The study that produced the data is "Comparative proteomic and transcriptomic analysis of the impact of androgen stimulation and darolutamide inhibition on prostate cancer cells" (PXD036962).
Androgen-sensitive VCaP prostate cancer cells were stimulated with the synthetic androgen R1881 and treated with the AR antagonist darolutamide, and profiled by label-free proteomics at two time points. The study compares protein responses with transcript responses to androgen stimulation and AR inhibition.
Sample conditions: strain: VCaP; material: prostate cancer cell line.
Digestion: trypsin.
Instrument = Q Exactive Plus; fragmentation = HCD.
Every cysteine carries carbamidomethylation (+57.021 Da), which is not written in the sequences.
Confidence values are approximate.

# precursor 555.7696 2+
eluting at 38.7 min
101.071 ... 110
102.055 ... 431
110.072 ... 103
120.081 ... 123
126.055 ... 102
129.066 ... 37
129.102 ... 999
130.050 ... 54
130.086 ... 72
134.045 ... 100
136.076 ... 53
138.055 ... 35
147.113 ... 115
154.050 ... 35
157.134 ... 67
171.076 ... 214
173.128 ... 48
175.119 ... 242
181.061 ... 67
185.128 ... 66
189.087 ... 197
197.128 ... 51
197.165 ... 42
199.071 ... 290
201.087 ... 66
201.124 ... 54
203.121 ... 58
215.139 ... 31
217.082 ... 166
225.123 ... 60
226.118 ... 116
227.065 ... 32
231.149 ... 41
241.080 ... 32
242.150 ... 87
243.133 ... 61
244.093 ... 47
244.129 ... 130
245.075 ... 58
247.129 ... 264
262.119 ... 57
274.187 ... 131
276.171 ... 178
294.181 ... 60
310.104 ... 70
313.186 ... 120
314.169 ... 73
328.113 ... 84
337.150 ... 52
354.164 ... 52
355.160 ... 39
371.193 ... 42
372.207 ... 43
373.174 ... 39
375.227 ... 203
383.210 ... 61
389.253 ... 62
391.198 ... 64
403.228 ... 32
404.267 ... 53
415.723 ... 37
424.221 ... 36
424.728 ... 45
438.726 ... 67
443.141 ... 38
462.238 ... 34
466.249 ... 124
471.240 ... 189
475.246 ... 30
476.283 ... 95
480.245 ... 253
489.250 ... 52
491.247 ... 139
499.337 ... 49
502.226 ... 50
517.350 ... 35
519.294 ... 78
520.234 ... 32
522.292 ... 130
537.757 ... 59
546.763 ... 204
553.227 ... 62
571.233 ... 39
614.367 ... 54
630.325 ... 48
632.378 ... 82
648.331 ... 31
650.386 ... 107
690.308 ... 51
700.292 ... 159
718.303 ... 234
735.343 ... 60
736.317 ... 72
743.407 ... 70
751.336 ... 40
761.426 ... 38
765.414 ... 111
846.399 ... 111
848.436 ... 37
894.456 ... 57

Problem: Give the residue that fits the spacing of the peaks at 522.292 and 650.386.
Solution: Here the gap is 128.094, a match for lysine (K) with its residue mass of 128.095.

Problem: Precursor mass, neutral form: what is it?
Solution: It is 1109.525 Da, since (m/z − 1.00728) × 2 gives that value.

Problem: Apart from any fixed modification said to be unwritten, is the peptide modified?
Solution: Nope.

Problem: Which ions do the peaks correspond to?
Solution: a1+ at 102.06 | b2-H2O+ at 199.07 | y2+ at 247.13 | b8-H2O++ at 480.25 | b6-H2O+ at 718.30 | parent-H2O++ at 546.76 | y3+ at 375.23 | a2+ at 189.09 | b2+ at 217.08 | y8++ at 491.25 | y4+ at 522.29 | Imm-F at 120.08 | b7-H2O+ at 846.40 | y6+ at 765.41 | y5+ at 650.39 | y1+ at 134.05 | b3-H2O+ at 328.11 | y5-H2O+ at 632.38 | int. DKFK at 519.29 | b6+ at 736.32 | y7-H2O++ at 438.73 | int. DKF at 391.20 | int. FKL at 389.25 | y6++ at 383.21 | y7+ at 894.46 | int. KFK at 404.27 | b8++ at 489.25 | int. EDK-H2O at 355.16 | b5-H2O+ at 571.23 | int. EDK at 373.17 | b4-H2O+ at 443.14 | int. KFKL at 517.35

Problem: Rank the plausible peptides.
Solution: {"ESEDKFKLD": "99%"}